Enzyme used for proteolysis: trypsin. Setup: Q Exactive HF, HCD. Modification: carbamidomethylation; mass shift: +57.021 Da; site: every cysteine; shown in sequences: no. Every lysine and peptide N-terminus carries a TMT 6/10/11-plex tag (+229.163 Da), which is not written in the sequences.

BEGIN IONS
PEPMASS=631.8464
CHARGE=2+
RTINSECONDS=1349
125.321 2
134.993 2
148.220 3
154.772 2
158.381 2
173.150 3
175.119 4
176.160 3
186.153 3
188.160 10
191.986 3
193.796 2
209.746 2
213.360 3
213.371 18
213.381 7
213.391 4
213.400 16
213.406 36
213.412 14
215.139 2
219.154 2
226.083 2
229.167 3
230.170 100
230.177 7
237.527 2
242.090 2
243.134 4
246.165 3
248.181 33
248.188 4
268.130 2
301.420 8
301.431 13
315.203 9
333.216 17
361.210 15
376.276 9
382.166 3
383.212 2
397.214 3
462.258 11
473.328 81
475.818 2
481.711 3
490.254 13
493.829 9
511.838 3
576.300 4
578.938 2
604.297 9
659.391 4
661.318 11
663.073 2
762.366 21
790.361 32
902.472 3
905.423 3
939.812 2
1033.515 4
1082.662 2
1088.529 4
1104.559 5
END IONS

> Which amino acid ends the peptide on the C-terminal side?
Lysine (K)

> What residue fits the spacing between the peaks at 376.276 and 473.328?
With a residue mass of 97.053, proline (P) matches the gap of 97.052.

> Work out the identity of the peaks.
230.17 tag ion
333.22 a1
361.21 b1
376.28 y1
462.26 a2
473.33 y2
490.25 b2
576.30 a3
604.30 b3
659.39 y4
661.32 b4
762.37 a5
790.36 b5
902.47 y6

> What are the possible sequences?
MENGEPK (almost certain)

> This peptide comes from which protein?
Receptor-type tyrosine-protein phosphatase delta (Ptprd, Q64487), residues 754 to 760.

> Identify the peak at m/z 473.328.
The ion observed at m/z 473.328 is y2. It represents the last 2 residues (PK), charge 1+.

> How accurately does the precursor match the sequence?
Theory gives m/z 631.8444; the error is then +3.2 ppm.

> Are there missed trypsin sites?
It has none.